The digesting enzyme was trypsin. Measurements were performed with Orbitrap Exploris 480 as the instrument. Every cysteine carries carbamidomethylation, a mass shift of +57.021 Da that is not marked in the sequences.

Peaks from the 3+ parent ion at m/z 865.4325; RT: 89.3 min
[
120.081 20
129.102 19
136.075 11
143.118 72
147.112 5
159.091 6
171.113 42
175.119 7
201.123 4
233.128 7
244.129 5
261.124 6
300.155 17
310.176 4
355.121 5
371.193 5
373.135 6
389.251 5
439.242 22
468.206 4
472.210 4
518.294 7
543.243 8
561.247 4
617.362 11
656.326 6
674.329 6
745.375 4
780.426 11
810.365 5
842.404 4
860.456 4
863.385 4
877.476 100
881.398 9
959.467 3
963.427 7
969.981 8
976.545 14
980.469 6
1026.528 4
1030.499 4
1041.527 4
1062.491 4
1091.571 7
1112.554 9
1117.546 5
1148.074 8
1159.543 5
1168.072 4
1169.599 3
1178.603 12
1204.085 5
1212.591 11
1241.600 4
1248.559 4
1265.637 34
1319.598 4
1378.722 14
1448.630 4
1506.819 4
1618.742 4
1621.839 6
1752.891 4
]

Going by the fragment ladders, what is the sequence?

The precursor appears at m/z 865.4325 with charge 3+; its neutral mass is 2593.276 Da.

y series, reading in from the C-terminus, initial value water plus a proton (19.018):
y1 175.119: +156.101 = R
y3 389.251: +214.132 = a gap, perhaps L/I + T
y4 518.294: +129.043 = E
y5 617.362: +99.068 = V
y6 780.426: +163.064 = Y
y7 877.476: +97.050 = P
y8 976.545: +99.069 = V
y9 1091.571: +115.026 = D
y10 1178.603: +87.032 = S
y11 1265.637: +87.034 = S
y12 1378.722: +113.085 = L/I
y13 1506.819: +128.097 = K
y14 1621.839: +115.020 = D
y15 1752.891: +131.052 = M
From the last y ion to the intact peptide (MH+): 841.39 = an unassigned stretch

Take a proton (1.007) as the start and read the b series from the N-terminus:
b2 171.113: +170.106 = a gap, perhaps A + V, or G + L/I
b3 300.155: +129.042 = E
b4 371.193: +71.038 = A
b6 543.243: +172.050 = a gap, perhaps D + G
b7 656.326: +113.083 = L/I
b8 842.404: +186.078 = W
b ion 1618.742: +776.338 = an unassigned stretch

Putting the steps together: <gap 170.106>EA<gap 172.050>LWMDKLSSDVPYVE<gap 214.132>R. This is not a full sequence. Leu and Ile weigh the same, so both are written L.

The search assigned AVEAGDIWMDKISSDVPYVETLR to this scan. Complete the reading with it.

170.106 = AV (calculated 170.106)
172.050 = GD (calculated 172.048)
214.132 = TL (calculated 214.132)
Its calculated mass is 2593.273 Da, and the precursor gives 2593.276.

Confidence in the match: 99%
Identified fragments:
m/z 877.476: y7
m/z 143.118: a2
m/z 171.113: b2
m/z 1265.637: y11
m/z 439.242: y7^2
m/z 300.155: b3
m/z 976.545: y8
m/z 1378.722: y12
m/z 1178.603: y10
m/z 780.426: y6
m/z 136.075: immonium Y
m/z 617.362: y5
m/z 1212.591: y21^2
m/z 1112.554: y19^2
m/z 969.981: y16^2
m/z 1148.074: y20^2
m/z 543.243: b6
m/z 175.119: y1
m/z 1091.571: y9
m/z 233.128: internal PY-CO
m/z 518.294: y4
m/z 656.326: b7
m/z 159.091: immonium W
m/z 373.135: internal EAGD
m/z 1621.839: y14
m/z 261.124: internal PY
m/z 980.469: b18-H2O^2
m/z 244.129: internal DK
m/z 1204.085: y21-NH3^2
m/z 389.251: y3
m/z 371.193: b4
m/z 860.456: y7-NH3
m/z 201.123: internal IS
m/z 561.247: internal WMDK
m/z 1618.742: b15
m/z 1026.528: y17^2
m/z 1752.891: y15
m/z 1506.819: y13
m/z 842.404: b8